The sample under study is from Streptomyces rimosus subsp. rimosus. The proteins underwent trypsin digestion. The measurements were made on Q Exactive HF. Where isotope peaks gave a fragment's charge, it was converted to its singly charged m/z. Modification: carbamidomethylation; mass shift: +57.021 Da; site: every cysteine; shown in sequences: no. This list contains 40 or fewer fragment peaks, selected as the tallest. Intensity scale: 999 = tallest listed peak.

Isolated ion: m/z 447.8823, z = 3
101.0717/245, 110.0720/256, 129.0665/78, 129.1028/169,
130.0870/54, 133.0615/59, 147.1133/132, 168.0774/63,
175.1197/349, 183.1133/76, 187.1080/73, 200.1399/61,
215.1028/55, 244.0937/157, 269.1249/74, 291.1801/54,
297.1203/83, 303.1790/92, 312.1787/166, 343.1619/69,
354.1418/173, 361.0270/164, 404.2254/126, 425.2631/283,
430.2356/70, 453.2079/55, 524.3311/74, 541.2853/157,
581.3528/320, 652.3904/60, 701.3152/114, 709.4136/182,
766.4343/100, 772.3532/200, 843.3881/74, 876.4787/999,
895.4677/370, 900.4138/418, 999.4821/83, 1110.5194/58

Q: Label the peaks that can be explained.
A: imm(Q) 101.0717, imm(H) 110.0720, y1 175.1197, a2 187.1080, b2 215.1028, y3 303.1790, b3 343.1619, y4 404.2254, y5 541.2853, y6 701.3152, y7 772.3532, y8 843.3881, y9 900.4138, y10 999.4821, y11-NH3 1110.5194

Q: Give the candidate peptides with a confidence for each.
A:
  VDQVGAACHTGAR (99%)

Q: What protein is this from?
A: Phosphoribosyl-AMP cyclohydrolase (hisI, A0ABY3ZDQ1), residues 97 to 109.